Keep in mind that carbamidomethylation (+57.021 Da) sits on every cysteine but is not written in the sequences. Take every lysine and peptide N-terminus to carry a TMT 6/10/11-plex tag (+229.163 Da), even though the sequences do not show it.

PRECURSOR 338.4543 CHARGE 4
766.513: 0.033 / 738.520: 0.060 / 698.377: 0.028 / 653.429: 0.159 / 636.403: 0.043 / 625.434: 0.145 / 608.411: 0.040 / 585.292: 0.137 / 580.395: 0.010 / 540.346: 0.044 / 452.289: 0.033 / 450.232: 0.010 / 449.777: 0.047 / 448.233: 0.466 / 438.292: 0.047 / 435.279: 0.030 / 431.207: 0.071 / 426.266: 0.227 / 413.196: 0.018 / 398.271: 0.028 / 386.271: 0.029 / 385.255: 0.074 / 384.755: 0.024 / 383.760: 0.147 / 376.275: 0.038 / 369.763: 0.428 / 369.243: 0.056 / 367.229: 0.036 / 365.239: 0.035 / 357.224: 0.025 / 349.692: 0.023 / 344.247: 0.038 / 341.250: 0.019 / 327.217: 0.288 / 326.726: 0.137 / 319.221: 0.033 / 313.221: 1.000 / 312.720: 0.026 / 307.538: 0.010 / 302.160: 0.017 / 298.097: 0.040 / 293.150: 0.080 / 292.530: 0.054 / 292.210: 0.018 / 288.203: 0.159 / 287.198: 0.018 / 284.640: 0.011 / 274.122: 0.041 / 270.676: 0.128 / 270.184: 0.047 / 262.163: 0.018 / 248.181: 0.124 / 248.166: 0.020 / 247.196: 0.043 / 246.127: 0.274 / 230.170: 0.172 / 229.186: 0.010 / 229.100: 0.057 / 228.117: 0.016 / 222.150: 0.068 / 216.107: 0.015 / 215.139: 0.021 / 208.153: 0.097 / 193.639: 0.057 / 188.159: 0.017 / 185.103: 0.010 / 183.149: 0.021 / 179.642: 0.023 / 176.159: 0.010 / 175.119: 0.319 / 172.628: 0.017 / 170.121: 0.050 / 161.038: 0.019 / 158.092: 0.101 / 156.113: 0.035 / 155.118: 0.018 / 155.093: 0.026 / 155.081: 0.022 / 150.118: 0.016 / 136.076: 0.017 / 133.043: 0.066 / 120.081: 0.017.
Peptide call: RGPLLHCLR [confident]
Calculated mass: 1349.7917 Da
From protein: Long-chain fatty acid transport protein 3 (SLC27A3, Q5K4L6)
Residues: 203-211
Species: Homo sapiens
Precursor neutral mass: 1349.788 Da
Marked peaks: 175.119 = y1, 288.203 = y2, 448.233 = y3, 585.292 = y4, 293.150 = y4^2+, 698.377 = y5, 349.692 = y5^2+, 386.271 = b1, 193.639 = b1^2+, 222.150 = b2^2+, 540.346 = b3, 270.676 = b3^2+, 653.429 = b4, 327.217 = b4^2+, 766.513 = b5, 383.760 = b5^2+, 452.289 = b6^2+, 158.092 = y1-NH3, 431.207 = y3-NH3, 216.107 = y3-NH3^2+, 426.266 = b2-NH3, 262.163 = b3-NH3^2+, 636.403 = b4-NH3, 625.434 = a4, 738.520 = a5, 155.081 = internal GP, 246.127 = internal CL-CO, 274.122 = internal CL, 298.097 = internal HC, 133.043 = imm(C(cam)), 230.170 = cleaved tag

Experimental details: Taxon: Homo sapiens. Sample details: material: lung tissue; clinical group: never-smoker lung adenocarcinoma without EGFR or ALK alteration; extract: tryptic peptides, high-pH reversed-phase fraction, global proteome; fraction: 7. Digestion: trypsin. Recorded with HCD fragmentation (instrument: Q Exactive).